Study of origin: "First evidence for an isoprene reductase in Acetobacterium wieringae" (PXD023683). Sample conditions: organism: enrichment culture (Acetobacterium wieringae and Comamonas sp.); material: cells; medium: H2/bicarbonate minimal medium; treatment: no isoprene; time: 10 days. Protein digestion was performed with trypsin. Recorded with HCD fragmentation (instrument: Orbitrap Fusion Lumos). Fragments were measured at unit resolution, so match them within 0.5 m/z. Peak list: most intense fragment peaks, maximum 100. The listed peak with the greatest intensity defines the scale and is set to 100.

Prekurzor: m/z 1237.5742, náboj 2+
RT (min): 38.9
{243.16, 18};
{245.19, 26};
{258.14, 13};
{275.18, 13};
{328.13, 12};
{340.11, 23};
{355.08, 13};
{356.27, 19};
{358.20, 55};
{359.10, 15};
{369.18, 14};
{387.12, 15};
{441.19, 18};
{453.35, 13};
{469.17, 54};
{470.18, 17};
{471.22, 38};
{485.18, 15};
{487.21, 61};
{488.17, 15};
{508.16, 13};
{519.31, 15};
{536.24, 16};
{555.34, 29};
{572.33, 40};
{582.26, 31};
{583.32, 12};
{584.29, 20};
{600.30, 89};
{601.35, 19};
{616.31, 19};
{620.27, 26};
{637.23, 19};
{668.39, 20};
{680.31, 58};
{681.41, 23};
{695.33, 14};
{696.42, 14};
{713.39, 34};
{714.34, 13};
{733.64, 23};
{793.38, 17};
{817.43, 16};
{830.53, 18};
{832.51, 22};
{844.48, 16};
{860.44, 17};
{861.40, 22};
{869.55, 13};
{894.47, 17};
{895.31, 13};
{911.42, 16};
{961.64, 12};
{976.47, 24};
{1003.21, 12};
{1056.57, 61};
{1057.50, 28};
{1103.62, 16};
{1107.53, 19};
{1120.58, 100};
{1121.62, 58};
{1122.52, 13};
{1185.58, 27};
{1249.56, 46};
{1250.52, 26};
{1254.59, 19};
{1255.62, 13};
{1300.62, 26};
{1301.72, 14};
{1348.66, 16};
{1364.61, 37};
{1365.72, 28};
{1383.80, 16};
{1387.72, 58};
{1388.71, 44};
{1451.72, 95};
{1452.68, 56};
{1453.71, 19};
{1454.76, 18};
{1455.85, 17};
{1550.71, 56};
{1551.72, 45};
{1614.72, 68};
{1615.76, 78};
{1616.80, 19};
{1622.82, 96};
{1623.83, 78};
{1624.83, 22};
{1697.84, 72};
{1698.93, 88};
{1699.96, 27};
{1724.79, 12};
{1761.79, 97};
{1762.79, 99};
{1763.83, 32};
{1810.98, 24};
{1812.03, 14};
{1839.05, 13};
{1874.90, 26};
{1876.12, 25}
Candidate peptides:
#1 ELDELIFYSDEPETITQM[Oxidation]ER (90%)
Mods: oxidation on M18 | Molecular formula: C107H164N24O41S | Matched intensity: 46% | Measured neutral mass: 2473.134 Da | Residues whose order the peaks leave open: E1-L2, Y8-S9, P12-E13, T16-R20
Peak assignments:
243.16  b2
340.11  b3-H2O
358.20  b3
359.10  b3+i
469.17  b4-H2O
470.18  b4-H2O+i
487.21  b4
488.17  b4+i
572.33  a5
582.26  b5-H2O
583.32  b5-H2O+i
600.30  b5
601.35  b5+i
680.31  y5
681.41  y5+i
695.33  b6-H2O
713.39  b6
714.34  b6+i
793.38  y6
832.51  a7
860.44  b7
894.47  y7
1103.62  y9-NH3
1120.58  y9
1121.62  y9+i
1249.56  y10
1250.52  y10+i
1364.61  y11
1365.72  y11+i
1451.72  y12 or b12
1614.72  y13
1615.76  y13+i
1761.79  y14
1762.79  y14+i
1874.90  y15